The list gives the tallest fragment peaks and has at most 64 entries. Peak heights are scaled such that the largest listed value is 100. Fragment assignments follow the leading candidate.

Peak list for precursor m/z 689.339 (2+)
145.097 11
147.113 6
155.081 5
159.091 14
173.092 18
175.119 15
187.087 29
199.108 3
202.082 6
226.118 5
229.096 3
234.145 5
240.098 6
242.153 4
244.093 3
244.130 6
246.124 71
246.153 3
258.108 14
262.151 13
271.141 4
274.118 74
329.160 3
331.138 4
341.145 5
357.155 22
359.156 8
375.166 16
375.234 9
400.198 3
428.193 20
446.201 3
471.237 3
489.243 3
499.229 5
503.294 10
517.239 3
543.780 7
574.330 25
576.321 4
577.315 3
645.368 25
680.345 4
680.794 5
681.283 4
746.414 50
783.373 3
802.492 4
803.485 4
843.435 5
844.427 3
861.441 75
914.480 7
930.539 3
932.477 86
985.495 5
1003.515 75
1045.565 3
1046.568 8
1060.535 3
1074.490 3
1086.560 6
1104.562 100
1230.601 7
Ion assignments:
175.119 y1
262.151 y2
375.234 y3
503.294 y4
574.330 y5
645.368 y6
746.414 y7
861.441 y8
932.477 y9
1003.515 y10
1104.562 y11
274.118 b2
375.166 b3
446.201 b4
517.239 b5
843.435 y8-H2O
1086.560 y11-H2O
543.780 y11-H2O++
357.155 b3-H2O
428.193 b4-H2O
499.229 b5-H2O
246.124 a2
489.243 a5
145.097 internal TA-CO
155.081 internal TA-H2O
173.092 internal TA
226.118 internal TAA-H2O
244.130 internal TAA
258.108 internal AAD
271.141 internal AAQ
359.156 internal TAAD
159.091 W immonium
Best hit: SWTAADTAAQISR - confident, 99%
Modifications: none
Molecular formula: C58H92N18O21
Monoisotopic mass: 1376.6684 Da
Intensity explained: 84%
Precursor neutral mass: 1376.663 Da

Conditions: Proteolysis: trypsin. Measured on Orbitrap Exploris 240 (HCD).